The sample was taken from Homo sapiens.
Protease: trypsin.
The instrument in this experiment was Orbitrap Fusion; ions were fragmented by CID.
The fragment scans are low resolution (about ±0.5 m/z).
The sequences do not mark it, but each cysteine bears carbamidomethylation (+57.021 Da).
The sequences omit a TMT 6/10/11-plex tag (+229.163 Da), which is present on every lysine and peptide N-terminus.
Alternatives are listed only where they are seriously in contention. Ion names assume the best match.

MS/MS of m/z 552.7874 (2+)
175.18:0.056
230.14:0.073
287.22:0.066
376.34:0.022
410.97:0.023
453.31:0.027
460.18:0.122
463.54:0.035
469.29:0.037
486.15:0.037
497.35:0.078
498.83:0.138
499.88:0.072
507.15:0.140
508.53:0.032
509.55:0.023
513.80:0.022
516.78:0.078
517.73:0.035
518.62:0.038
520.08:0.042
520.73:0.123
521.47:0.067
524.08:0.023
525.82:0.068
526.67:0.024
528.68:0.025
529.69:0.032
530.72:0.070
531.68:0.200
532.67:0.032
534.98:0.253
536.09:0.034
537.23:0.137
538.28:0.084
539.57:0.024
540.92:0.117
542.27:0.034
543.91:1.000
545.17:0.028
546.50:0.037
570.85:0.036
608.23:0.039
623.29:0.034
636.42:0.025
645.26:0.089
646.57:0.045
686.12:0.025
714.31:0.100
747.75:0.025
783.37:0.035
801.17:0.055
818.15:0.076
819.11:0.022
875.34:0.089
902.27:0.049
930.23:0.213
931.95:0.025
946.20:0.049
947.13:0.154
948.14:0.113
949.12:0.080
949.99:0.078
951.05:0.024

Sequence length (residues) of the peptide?
Residue count: 8.

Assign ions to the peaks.
175.18 → y1
608.23 → y5
818.15 → y7
287.22 → b1
497.35 → b3
714.31 → b5
930.23 → b7
783.37 → b6-H2O
469.29 → a3
543.91 → precursor-H2O++
819.11 → y7 M+1

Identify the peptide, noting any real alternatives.
GPLGCSER
ID confidence: fairly high

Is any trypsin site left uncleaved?
Count: 0.

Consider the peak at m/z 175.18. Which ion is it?
At m/z 175.18 the ion is y1, which denotes the last residue (R), charge 1+.

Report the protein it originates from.
Cation-independent mannose-6-phosphate receptor (IGF2R, P11717), residues 2035 to 2042.